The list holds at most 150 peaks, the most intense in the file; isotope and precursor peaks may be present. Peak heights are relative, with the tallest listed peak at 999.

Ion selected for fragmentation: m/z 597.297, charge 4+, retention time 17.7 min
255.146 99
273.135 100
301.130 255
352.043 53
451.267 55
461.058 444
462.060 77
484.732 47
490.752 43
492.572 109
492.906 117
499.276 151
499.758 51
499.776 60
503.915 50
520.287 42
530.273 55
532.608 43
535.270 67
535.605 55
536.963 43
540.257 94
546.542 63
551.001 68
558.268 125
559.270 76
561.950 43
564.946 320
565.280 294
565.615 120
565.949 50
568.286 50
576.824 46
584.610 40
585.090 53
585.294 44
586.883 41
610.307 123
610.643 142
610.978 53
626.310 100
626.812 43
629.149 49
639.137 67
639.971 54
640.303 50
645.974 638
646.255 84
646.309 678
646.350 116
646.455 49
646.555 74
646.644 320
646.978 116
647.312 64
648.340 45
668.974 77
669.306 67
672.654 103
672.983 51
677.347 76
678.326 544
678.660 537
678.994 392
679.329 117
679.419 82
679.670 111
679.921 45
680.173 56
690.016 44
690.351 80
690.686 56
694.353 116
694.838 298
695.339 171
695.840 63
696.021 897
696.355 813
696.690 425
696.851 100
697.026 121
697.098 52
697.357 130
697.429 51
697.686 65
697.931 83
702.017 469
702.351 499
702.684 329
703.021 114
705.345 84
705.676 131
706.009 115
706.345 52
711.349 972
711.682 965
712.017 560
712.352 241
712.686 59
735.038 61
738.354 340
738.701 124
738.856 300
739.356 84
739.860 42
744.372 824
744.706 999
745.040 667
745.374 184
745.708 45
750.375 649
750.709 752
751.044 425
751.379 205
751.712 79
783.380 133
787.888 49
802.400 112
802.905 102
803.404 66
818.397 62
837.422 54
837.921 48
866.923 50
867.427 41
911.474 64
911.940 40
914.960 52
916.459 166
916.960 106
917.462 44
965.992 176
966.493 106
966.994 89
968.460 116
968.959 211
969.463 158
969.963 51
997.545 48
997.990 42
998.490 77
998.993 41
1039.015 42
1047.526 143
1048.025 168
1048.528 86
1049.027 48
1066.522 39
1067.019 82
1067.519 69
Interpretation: HYGSLPQKSHGRTQDENPVVH
Chance of being right: 99%
Molecular formula: C102H156N34O33 | Theoretical neutral mass: 2385.1574 Da | Bonds covered: 12 of 20 | Protein match: Myelin basic protein (MBP, P02686) | Taxon: Homo sapiens
Peaks accounted for: y2 (255.146), a2 (273.135), b2 (301.130), y4 (451.267), b9-H2O^2 (490.752), y13^3 (492.572), y13^3+i (492.906), b9^2 (499.758), a5 (530.273), y14^3 (535.270), y14^3+i (535.605), b5-H2O (540.257), b5 (558.268), b5+i (559.270), b15^3 (564.946), b15^3+i (565.280), b15^3+2i (565.615), b15^3+3i (565.949), b10^2 (568.286), y16^3 (610.307), y16^3+i (610.643), y16^3+2i (610.978), y11^2 (626.310), y11^2+i (626.812), b17^3 (645.974), b17^3+i (646.309), b18^3 (678.326), b18^3+i (678.660), b18^3+2i (678.994), b18^3+3i (679.329), y6 (694.353), y12^2 (694.838), y12^2+i (695.339), y12^2+2i (695.840), y19^3 (696.021), y19^3+i (696.355), y19^3+2i (696.690), y19^3+3i (697.026), b19^3 (711.349), b19^3+i (711.682), b19^3+2i (712.017), b19^3+3i (712.352), y13^2 (738.354), y13^2+i (738.856), y13^2+2i (739.356), y13^2+3i (739.860), b20^3 (744.372), b20^3+i (744.706), b20^3+2i (745.040), b20^3+3i (745.374), y20^3 (750.375), y20^3+i (750.709), y20^3+2i (751.044), y20^3+3i (751.379), b7 (783.380), y14^2 (802.400), y14^2+i (802.905), y14^2+2i (803.404), b8 (911.474), y16^2 (914.960), b17^2 (968.460), b17^2+i (968.959), b17^2+2i (969.463), b17^2+3i (969.963), b19^2 (1066.522), b19^2+i (1067.019), b19^2+2i (1067.519)

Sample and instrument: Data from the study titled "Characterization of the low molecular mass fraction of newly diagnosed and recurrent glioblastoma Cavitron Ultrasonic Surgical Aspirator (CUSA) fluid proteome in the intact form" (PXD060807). The biological source of the sample is Homo sapiens. Sample details: material: CUSA fluid from 5-ALA negative periphery; clinical group: recurrent glioblastoma; extract: <10 kDa filtrate, intact peptides (FASP); pooling: pooled across patients. No protease digestion was performed before the peptides were measured. The mass spectrometer used for acquisition was LTQ Orbitrap Elite.